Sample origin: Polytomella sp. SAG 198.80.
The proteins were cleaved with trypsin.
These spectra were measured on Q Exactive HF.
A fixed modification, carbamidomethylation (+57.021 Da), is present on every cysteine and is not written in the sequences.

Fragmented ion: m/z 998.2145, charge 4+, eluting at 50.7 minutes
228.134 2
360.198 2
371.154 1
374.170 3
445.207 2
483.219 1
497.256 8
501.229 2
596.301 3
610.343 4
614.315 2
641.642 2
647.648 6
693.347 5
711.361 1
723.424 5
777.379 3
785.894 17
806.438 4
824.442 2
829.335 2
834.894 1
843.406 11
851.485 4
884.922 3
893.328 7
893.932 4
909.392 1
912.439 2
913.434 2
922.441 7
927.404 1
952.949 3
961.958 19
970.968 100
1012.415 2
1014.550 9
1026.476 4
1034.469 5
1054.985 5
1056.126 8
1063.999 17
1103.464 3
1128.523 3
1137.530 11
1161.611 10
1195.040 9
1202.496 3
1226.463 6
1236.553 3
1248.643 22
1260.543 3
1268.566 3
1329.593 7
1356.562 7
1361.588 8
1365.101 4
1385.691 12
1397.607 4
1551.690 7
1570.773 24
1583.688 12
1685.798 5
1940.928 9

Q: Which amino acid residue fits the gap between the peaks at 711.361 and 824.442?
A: Gap 113.081: leucine or isoleucine (L/I), residue mass 113.084.

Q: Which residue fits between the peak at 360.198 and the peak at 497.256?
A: The gap is 137.058, which matches histidine (H), residue mass 137.059.

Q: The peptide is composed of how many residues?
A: Its length is 37 residues.

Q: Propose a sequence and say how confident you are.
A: GVAIDGTPLPFEAGEM(ox)DFGEPGTN(deam)GQHSFYQLIHQGR (0.99)

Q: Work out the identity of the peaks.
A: {"b(3)": 228.134, "y(3)": 360.198, "int. DGTP": 371.154, "int. PFE": 374.170, "int. PFEA": 445.207, "y(4)": 497.256, "y(15)^3+": 596.301, "y(5)": 610.343, "b(7)": 614.315, "y(17)^3+": 647.648, "y(11)^2+": 693.347, "b(8)": 711.361, "y(6)": 723.424, "y(13)-NH3^2+": 777.379, "y(13)^2+": 785.894, "b(9)-H2O": 806.438, "b(9)": 824.442, "y(14)-NH3^2+": 834.894, "y(14)^2+": 843.406, "y(7)": 851.485, "y(15)-H2O^2+": 884.922, "y(15)^2+": 893.932, "y(16)-H2O^2+": 913.434, "y(16)^2+": 922.441, "y(17)-H2O^2+": 961.958, "y(17)^2+": 970.968, "y(8)": 1014.550, "y(18)-H2O^2+": 1026.476, "y(19)-H2O^2+": 1054.985, "y(28)^3+": 1056.126, "y(19)^2+": 1063.999, "y(20)-H2O^2+": 1128.523, "y(20)^2+": 1137.530, "y(9)": 1161.611, "y(21)^2+": 1195.040, "y(10)": 1248.643, "y(22)^2+": 1268.566, "y(24)-CH4SO^2+": 1329.593, "y(24)^2+": 1361.588, "y(11)": 1385.691, "y(28)-CH4SO^2+": 1551.690, "y(13)": 1570.773, "y(28)^2+": 1583.688, "y(14)": 1685.798, "y(17)": 1940.928}

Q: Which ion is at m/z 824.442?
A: Peak at m/z 824.442, assigned b(9): the first 9 residues (GVAIDGTPL), charge 1+.

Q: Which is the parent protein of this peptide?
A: Glucose-6-phosphate isomerase (PPAR00522_LOCUS15570, A0A7S0YIS7, Polytomella parva), residues 429 to 465; the same sequence is also encoded elsewhere (other genes: 1).

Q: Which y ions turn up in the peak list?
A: y3, y4, y5, y6, y7, y8, y9, y10, y11, y13, y14, y15, y16, y17, y19, y20, y21, y22, y24 and y28.

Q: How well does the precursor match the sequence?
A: Calculated m/z: 998.2154; error: -0.9 ppm.